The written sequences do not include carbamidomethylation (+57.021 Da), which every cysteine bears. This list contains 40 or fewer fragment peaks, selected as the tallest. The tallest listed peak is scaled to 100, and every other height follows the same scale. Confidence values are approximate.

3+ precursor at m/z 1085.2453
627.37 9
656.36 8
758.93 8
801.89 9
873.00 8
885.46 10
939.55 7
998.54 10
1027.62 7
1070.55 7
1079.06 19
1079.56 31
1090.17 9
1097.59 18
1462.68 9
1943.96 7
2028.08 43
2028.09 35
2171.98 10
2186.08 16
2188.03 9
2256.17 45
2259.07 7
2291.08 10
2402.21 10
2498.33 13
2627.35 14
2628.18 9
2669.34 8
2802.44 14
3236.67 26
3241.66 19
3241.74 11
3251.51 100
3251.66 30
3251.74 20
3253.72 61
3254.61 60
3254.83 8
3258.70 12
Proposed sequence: ITIAEVEELVEPGELDPNQIHIPGIMIQR
Match confidence: good, 90%
Could also be: none
Modifications: none; Elemental formula: C144H237N37O46S; Error: +2.4 ppm; Intensity explained: 38%; Cleavages seen: 7 of 28; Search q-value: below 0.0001; Protein match: CoA transferase subunit A (D1631_12935, A0A3M7LAU4); Residues: 185-213; Protein's organism: Chryseobacterium nematophagum; Order not shown by the fragments: I1-V6, P12-D16, P17-R29
Annotation:
3253.72,precursor
2256.17,y20
2028.08,y18
1079.56,precursor-NH3 3+
1079.06,y19 2+
1097.59,b10
2627.35,y23
2498.33,y22
998.54,b9
885.46,b8
627.37,b6
758.93,y13 2+
1070.55,y19-NH3 2+

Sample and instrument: The sample analysed here came from Chryseobacterium nematophagum. Digestion protease: trypsin. These spectra were measured on timsTOF HT.